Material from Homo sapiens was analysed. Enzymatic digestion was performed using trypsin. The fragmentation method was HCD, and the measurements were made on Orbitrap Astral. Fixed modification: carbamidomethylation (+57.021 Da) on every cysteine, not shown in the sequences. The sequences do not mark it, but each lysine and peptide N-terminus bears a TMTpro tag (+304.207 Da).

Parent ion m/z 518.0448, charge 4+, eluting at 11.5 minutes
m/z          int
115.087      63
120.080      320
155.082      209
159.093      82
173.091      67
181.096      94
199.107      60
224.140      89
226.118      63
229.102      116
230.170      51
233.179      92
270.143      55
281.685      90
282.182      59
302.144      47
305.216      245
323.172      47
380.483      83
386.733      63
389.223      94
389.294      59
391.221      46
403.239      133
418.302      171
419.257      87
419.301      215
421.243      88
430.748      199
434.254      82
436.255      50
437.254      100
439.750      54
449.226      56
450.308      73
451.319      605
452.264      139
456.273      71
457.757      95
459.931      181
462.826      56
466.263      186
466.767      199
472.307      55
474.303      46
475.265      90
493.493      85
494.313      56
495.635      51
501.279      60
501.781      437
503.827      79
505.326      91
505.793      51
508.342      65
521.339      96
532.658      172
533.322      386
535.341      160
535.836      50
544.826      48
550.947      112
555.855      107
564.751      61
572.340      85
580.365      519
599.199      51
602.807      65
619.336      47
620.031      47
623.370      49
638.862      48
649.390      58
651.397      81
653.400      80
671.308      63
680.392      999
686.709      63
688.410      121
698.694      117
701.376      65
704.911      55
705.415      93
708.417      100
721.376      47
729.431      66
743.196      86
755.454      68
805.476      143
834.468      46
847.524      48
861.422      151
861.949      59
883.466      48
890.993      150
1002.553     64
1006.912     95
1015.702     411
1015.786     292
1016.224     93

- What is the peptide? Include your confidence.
    EVFPTAALMPGAEK: secure

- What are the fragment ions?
  451.319 -> y1, 580.365 -> y2, 651.397 -> y3, 708.417 -> y4, 805.476 -> y5, 403.239 -> y5^2+, 434.254 -> b1, 533.322 -> b2, 680.392 -> b3, 1002.553 -> b7-H2O, 505.326 -> a2, 226.118 -> int(PGA), 270.143 -> int(PTA), 120.080 -> F immonium, 305.216 -> whole tag